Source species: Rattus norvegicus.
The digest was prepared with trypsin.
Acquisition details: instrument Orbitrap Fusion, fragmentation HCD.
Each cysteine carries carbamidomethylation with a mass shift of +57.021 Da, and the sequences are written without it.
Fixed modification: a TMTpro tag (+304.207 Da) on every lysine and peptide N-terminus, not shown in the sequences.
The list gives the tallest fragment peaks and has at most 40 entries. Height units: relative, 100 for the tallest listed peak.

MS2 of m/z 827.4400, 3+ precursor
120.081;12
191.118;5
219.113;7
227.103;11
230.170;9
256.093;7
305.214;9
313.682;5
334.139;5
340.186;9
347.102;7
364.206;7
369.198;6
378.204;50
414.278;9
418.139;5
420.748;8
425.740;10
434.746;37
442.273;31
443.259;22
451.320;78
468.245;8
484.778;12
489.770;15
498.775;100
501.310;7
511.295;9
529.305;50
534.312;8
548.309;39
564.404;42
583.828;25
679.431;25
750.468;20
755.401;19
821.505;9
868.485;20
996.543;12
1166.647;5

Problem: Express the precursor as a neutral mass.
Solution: Take the m/z, subtract 1.00728, multiply what remains by 3, and you get 2479.298 Da.

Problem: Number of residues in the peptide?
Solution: The peptide is 17 residues long.

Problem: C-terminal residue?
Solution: K, lysine.

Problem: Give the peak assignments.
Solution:
120.081 → imm(F)
191.118 → AF-CO internal
219.113 → AF internal
227.103 → PE internal
305.214 → whole tag
313.682 → b3++
334.139 → FAD internal
340.186 → PEL internal
347.102 → ADC internal
369.198 → b4-H2O++
378.204 → b4++
414.278 → a1+
418.139 → ADCA internal
425.740 → b5-H2O++
434.746 → b5++
442.273 → b1+
451.320 → y1+
468.245 → PELQ internal
489.770 → b6-H2O++
498.775 → b6++
501.310 → a2+
511.295 → b2-H2O+
529.305 → b2+
548.309 → b7++
564.404 → y2+
583.828 → b8++
679.431 → y3+
750.468 → y4+
755.401 → b4+
821.505 → y5+
868.485 → b5+
996.543 → b6+
1166.647 → b8+

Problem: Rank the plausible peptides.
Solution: HSPELQVAFADCAADIK (confidence 0.99)

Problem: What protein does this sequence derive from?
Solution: Small ribosomal subunit protein mS39 (Ptcd3, A0A8I6ANU2), residues 563 to 579.